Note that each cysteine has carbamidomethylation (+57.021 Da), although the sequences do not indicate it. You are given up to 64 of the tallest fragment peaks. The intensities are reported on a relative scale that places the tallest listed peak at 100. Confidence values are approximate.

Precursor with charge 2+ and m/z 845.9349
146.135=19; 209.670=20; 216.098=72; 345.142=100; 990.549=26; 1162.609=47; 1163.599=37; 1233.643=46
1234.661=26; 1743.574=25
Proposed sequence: TNEIAGDGTTTATVLAR
Confidence: fairly confident, 90%
PTMs: none
Elemental formula: C69H119N21O28
Monoisotopic mass: 1689.8533 Da
Precursor error: +1.1 ppm
Share of listed intensity explained: 70%
Species: Aspergillus fumigatus
Precursor neutral mass: 1689.855 Da
Explained peaks:
146.135=19 (unknown); 209.670=20 (unknown); 216.098=72 (b2); 345.142=100 (b3); 990.549=26 (y10); 1162.609=47 (y12); 1163.599=37 (unknown); 1233.643=46 (y13)
1234.661=26 (unknown); 1743.574=25 (unknown)

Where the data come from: The sample comes from Aspergillus fumigatus CEA10. Recorded for this sample: strain: CEA10; extract: SDS buffer extract. Proteolytic enzyme: trypsin. Source instrument: Q Exactive HF.